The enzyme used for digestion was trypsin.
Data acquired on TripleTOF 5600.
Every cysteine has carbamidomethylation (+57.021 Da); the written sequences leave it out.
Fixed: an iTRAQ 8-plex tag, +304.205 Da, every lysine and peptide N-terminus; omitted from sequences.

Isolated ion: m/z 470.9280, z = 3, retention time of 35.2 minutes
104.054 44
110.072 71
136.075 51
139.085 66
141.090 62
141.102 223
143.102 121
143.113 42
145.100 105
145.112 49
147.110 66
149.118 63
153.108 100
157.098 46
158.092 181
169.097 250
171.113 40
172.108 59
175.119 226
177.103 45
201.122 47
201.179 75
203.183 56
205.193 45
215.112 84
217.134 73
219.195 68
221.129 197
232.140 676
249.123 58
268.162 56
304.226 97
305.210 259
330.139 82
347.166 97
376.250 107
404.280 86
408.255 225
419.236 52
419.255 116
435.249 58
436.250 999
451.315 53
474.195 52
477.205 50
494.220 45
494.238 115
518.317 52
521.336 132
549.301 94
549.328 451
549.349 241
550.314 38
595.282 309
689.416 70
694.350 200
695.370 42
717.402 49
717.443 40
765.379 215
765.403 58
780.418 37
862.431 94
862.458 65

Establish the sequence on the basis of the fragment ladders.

A neutral mass of 1409.762 Da follows from the precursor at m/z 470.9280 with charge 3+.

Reading from the C-terminal end, the y series starts at water plus a proton (19.018):
y1 175.119: +156.101 = R
y2 232.140: +57.021 = G
y3 347.166: +115.026 = D
y4 494.238: +147.072 = F
y5 595.282: +101.044 = T
y6 694.350: +99.068 = V
y7 765.379: +71.029 = A
y8 862.431: +97.052 = P
How far from the last y ion to MH+? 548.34 = possibly F + P, or L/I + M, after taking off the terminal +304.21

Reading from the N-terminal end, the b series starts at a proton (1.007):
b1 436.250: +435.243 = M with the terminal +304.21
b2 549.328: +113.078 = L/I

Match: MLPAVTFDGR, calculated mass 1409.764 Da. Caveat: nothing in these steps tells L from I.

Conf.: 0.99
Peak annotations:
m/z 175.119: y1
m/z 232.140: y2
m/z 347.166: y3
m/z 494.238: y4
m/z 595.282: y5
m/z 694.350: y6
m/z 765.379: y7
m/z 862.431: y8
m/z 436.250: b1
m/z 549.328: b2
m/z 158.092: y1-NH3
m/z 215.112: y2-NH3
m/z 330.139: y3-NH3
m/z 477.205: y4-NH3
m/z 408.255: a1
m/z 521.336: a2
m/z 141.102: PA-CO internal
m/z 169.097: PA internal
m/z 171.113: AV internal
m/z 201.122: VT internal
m/z 221.129: TF-CO internal
m/z 249.123: TF internal
m/z 268.162: PAV internal
m/z 104.054: imm(M)
m/z 305.210: intact tag